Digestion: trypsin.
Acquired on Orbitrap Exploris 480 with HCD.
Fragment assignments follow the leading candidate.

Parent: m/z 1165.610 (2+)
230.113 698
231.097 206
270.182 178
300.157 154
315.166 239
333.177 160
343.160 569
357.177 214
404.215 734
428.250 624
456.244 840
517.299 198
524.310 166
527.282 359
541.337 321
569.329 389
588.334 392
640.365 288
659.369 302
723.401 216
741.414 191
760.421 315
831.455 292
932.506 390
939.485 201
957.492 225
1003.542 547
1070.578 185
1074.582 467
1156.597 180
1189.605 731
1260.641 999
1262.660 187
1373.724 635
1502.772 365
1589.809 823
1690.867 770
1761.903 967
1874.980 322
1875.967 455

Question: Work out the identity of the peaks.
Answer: 333.18: y3 | 404.22: y4 | 517.30: y5 | 588.33: y6 | 659.37: y7 | 760.42: y8 | 831.46: y9 | 932.51: y10 | 1003.54: y11 | 1074.58: y12 | 1189.61: y13 | 1260.64: y14 | 1373.72: y15 | 1502.77: y16 | 1589.81: y17 | 1690.87: y18 | 1761.90: y19 | 1874.98: y20 | 300.16: b3 | 357.18: b4 | 456.24: b5 | 569.33: b6 | 640.37: b7 | 741.41: b8 | 957.49: b10 | 1070.58: b11 | 315.17: y3-H2O | 723.40: b8-H2O | 939.49: b10-H2O | 428.25: a5 | 541.34: a6 | 1156.60: precursor-H2O++ | 270.18: GVI internal | 343.16: GEGV internal

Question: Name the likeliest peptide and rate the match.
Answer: IGEGVIATSELADAATATAAIAADK (prob. 0.99)